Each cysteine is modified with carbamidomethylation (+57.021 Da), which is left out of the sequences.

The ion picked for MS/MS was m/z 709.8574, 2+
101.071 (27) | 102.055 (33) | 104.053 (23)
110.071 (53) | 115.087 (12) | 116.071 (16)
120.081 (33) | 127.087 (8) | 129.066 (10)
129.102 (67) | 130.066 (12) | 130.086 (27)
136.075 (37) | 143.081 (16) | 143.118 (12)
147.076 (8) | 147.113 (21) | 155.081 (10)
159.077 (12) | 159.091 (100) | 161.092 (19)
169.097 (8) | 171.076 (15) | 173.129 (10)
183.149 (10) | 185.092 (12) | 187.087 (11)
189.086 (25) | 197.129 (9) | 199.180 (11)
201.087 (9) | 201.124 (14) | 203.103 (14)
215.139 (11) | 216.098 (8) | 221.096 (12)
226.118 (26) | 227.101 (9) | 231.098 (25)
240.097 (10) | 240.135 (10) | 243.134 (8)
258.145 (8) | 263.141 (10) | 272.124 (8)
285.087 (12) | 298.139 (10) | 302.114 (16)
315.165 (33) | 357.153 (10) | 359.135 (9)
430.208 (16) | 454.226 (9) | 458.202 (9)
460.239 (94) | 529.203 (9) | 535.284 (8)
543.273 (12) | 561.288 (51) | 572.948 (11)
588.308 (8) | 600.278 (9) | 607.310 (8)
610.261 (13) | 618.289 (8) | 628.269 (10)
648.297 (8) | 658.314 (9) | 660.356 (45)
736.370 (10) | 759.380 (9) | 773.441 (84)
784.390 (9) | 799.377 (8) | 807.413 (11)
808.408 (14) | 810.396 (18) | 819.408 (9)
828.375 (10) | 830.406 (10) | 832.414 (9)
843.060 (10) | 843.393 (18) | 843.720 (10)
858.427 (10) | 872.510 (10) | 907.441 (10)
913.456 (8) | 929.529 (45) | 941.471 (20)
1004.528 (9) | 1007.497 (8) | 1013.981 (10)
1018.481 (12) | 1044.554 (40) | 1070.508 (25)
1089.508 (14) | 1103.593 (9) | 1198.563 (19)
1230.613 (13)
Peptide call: STWDGVIVTPSEK (prob. 99%)
Molecular formula: C63H99N15O22; Calculated monoisotopic mass: 1417.7089 Da; Precursor error: -6.1 ppm; Share of listed intensity explained: 44%; Bonds covered: 9 of 12; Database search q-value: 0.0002; Specificity: one end was not made by the enzyme
Labelled peaks: imm E (102.055) | y1-H2O (129.102) | y1-NH3 (130.086) | y1 (147.113) | imm W (159.091) | a2 (161.092) | b2-H2O (171.076) | b2 (189.086) | y2-H2O (258.145) | int DGV (272.124) | b3-H2O (357.153) | int WDG (359.135) | int WDGV (458.202) | y4 (460.239) | b5-H2O (529.203) | y5-H2O (543.273) | y5 (561.288) | y11-NH3 2+ (607.310) | b6-H2O (628.269) | y6 (660.356) | y7 (773.441) | b8 (858.427) | y8 (872.510) | y9 (929.529) | b9-H2O (941.471) | y10 (1044.554)

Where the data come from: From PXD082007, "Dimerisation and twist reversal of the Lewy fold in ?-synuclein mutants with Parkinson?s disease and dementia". Sample species: Homo sapiens. The sample: material: brain; extract: sarkosyl-insoluble fraction; method: label-free LC-MS/MS, Q Exactive Plus. The digest was prepared with trypsin. Peptides were fragmented with HCD.